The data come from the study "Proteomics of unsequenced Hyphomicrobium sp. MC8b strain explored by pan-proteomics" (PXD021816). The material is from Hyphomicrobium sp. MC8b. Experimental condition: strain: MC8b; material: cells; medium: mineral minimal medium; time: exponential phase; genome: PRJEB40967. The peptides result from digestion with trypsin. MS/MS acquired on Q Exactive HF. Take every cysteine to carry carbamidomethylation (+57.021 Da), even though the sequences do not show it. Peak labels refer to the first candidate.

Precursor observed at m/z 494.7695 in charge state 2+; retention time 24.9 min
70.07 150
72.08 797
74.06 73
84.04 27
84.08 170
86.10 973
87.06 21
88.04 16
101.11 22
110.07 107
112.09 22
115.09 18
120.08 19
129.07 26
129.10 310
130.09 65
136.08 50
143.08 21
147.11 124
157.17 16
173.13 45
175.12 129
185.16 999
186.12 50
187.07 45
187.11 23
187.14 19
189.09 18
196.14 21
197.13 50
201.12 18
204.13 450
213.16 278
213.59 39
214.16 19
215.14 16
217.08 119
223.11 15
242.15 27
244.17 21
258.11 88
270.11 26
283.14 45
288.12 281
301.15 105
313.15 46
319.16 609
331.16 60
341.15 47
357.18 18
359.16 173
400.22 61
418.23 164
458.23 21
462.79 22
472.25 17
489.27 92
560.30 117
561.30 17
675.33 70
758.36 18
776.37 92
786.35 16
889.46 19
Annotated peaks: [(72.08, "immonium V"), (74.06, "immonium T"), (84.08, "immonium K-NH3"), (86.10, "immonium L/I"), (88.04, "immonium D"), (101.11, "immonium K"), (115.09, "internal AA-CO"), (129.10, "y_1-H2O"), (130.09, "y_1-NH3"), (143.08, "internal AA"), (147.11, "y_1"), (185.16, "a_2"), (186.12, "y_2-H2O"), (187.07, "internal DA"), (187.11, "y_2-NH3"), (187.14, "internal LT-CO"), (189.09, "internal TD-CO"), (197.13, "internal LT-H2O"), (204.13, "y_2"), (213.16, "b_2"), (215.14, "internal LT"), (217.08, "internal TD"), (242.15, "internal AAV"), (258.11, "internal DAA"), (270.11, "internal TDA-H2O"), (288.12, "internal TDA"), (301.15, "y_3-H2O"), (319.16, "y_3"), (357.18, "internal DAAV"), (359.16, "internal TDAA"), (400.22, "y_4-H2O"), (418.23, "y_4"), (489.27, "y_5"), (560.30, "y_6"), (675.33, "y_7"), (889.46, "y_9")]
Proposed sequence: VLTDAAVN[Deamidated]GK (confident, 99%)
Intensity explained: 85%
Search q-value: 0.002
Precursor neutral mass: 987.524 Da
Order taken from the database: none